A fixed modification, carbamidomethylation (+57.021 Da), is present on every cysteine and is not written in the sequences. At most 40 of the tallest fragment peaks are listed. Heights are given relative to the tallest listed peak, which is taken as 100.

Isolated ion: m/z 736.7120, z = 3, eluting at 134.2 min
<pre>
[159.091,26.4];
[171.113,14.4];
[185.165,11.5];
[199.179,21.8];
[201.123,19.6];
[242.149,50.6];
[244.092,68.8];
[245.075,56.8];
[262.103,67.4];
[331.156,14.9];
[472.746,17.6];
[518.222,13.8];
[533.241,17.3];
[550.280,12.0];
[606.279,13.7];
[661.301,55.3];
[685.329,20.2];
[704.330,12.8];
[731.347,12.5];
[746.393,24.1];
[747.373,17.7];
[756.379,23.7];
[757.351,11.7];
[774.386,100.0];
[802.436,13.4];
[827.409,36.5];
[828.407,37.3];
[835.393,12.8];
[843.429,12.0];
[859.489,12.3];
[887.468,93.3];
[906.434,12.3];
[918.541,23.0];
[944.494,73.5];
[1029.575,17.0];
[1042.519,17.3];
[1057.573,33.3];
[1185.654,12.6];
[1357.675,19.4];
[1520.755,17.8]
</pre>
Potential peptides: {"RNDFQLIGIQDGYLSLLQD": "99%"}
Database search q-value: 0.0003
Taxon: Cricetulus griseus
Cleavage: one end was not made by the enzyme
Order not fixed by the main ion series: R1-F4, D11-G12, L14-L17, Q18-D19
Annotated peaks: 262.103 = y2; 533.241 = b4; 661.301 = b5; 331.156 = b5++; 774.386 = b6; 887.468 = b7; 944.494 = b8; 472.746 = b8++; 1057.573 = b9; 1185.654 = b10; 1357.675 = b12; 1520.755 = b13; 244.092 = y2-H2O; 245.075 = y2-NH3; 756.379 = b6-H2O; 757.351 = b6-NH3; 746.393 = a6; 1029.575 = a9; 171.113 = internal-IG; 201.123 = internal-LS; 242.149 = internal-QL

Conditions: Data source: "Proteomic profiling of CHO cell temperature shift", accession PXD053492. The sample originates from Cricetulus griseus. The sample: strain: CHO-K1 (monoclonal antibody producing); material: cells; medium: SFM-II; treatment: temperature shift to 31 °C. Cleavage enzyme: trypsin. Mass spectrometer: Orbitrap Eclipse. Fragmentation method: HCD.